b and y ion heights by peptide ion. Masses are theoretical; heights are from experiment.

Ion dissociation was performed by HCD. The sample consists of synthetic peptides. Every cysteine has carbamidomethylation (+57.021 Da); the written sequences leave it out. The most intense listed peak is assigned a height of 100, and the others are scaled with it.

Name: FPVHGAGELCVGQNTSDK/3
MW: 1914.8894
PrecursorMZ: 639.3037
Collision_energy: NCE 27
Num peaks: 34
147.113 3 y1
262.140 3 y2
346.664 1 y6^2
349.172 5 y3
375.175 3 y7^2
398.193 8 b8^2
424.709 8 y8^2
450.219 6 y4
454.735 12 b9^2
481.256 3 b4
504.724 12 y9^2
534.750 23 b10^2
561.266 4 y10^2
564.262 14 y5
584.284 4 b11^2
609.314 3 b6
612.795 1 b12^2
666.336 2 b7
676.824 1 b13^2
692.321 10 y6
749.342 100 y7
784.370 1 b15^2
786.857 1 y15^2
795.378 30 b8
836.391 1 y16^2
848.411 44 y8
884.918 2 y17^2
885.399 1 b17^2
908.462 40 b9
1008.441 17 y9
1068.493 25 b10
1121.526 1 y10
1167.562 5 b11
1224.583 1 b12

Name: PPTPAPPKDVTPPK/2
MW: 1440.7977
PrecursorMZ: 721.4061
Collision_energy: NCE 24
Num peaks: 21
147.113 4 y1
244.166 3 y2
296.160 23 b3
341.218 100 y3
442.266 4 y4
464.250 12 b5
489.785 4 y9^2
541.334 14 y5
573.830 11 y11^2
599.827 5 b12^2
624.353 19 y12^2
648.353 4 b13^2
672.880 28 y13^2
786.451 4 b8
881.509 3 y8
901.478 18 b9
978.562 20 y9
1000.546 5 b10
1101.594 75 b11
1146.652 32 y11
1247.699 4 y12

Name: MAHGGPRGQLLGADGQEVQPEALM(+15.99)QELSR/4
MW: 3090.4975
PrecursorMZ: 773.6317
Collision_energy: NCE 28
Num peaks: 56
175.119 5 y1
262.151 9 y2
298.145 9 b9^3
340.144 10 b3
375.235 6 y3
390.189 2 y6^2
392.542 1 b12^3
397.165 3 b4
416.221 1 b13^3
446.714 3 b9^2
454.187 2 b5
454.563 2 b14^3
473.570 4 b15^3
482.250 1 y8^2
503.256 8 b10^2
504.278 6 y4
516.256 2 b16^3
559.271 10 b17^3
559.798 15 b11^2
588.309 15 b12^2
592.293 1 b18^3
595.298 54 y10^2
623.827 22 b13^2
632.336 10 y5
659.327 2 y11^2
667.330 1 b20^3
681.341 35 b14^2
707.341 1 b7
708.861 1 y12^2
709.852 21 b15^2
710.345 15 b21^3
764.362 1 b8
773.383 20 y13^2
773.881 61 b16^2
779.372 14 y6
837.412 1 y14^2
838.402 100 b17^2
865.923 1 y15^2
887.936 23 b18^2
892.456 11 y7
906.431 1 b26^3
951.966 20 b19^2
963.493 12 y8
1005.505 4 b10
1092.535 7 y9
1100.532 2 b22^2
1100.549 2 y20^2
1118.589 9 b11
1175.610 3 b12
1189.588 70 y10
1246.647 3 b13
1317.647 7 y11
1319.666 2 y24^2
1361.674 3 b14
1418.696 2 b15
1546.754 1 b16

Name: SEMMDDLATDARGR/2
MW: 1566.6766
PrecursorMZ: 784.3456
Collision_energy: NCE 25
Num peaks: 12
175.119 10 y1
217.082 16 b2
232.140 6 y2
348.122 21 b3
430.241 80 y8^2
459.279 84 y4
487.754 100 y9^2
676.308 47 y12^2
709.217 7 b6
859.474 16 y8
974.501 7 y9
1109.413 8 b10

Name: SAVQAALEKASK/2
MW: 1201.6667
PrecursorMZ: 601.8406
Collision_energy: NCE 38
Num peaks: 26
147.113 15 y1
159.076 90 b2
234.145 26 y2
258.145 58 b3
305.182 35 y3
338.205 3 y6^2
373.724 4 y7^2
386.203 11 b4
409.243 3 y8^2
433.277 55 y4
457.241 9 b5
473.272 7 y9^2
522.806 8 y10^2
528.278 5 b6
558.325 2 y11^2
562.320 40 y5
641.362 4 b7
675.404 40 y6
746.441 68 y7
770.404 1 b8
817.478 100 y8
898.499 1 b9
945.536 35 y9
969.536 2 b10
1044.605 9 y10
1056.568 1 b11

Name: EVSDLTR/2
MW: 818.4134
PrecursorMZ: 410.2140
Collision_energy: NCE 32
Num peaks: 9
175.119 21 y1
229.118 6 b2
276.167 29 y2
296.158 1 y5^2
316.150 2 b3
389.251 60 y3
504.278 28 y4
591.310 100 y5
690.378 4 y6

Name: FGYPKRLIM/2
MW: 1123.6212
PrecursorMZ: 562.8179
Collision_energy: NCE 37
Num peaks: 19
150.058 7 y1
205.097 16 b2
263.142 2 y2
368.160 2 b3
375.208 3 b6^2
376.226 1 y3
379.241 30 y6^2
431.750 1 b7^2
460.773 6 y7^2
488.292 1 b8^2
489.284 4 y8^2
532.328 7 y4
660.423 14 y5
749.409 3 b6
757.475 100 y6
862.493 2 b7
920.539 8 y7
975.577 1 b8
977.560 17 y8

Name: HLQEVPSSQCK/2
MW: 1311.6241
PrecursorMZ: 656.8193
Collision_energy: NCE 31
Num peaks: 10
147.113 15 y1
251.150 100 b2
307.143 34 y2
508.251 19 b4
607.320 54 b5
706.319 99 y6
805.387 24 y7
934.430 22 y8
1062.488 67 y9
1175.573 19 y10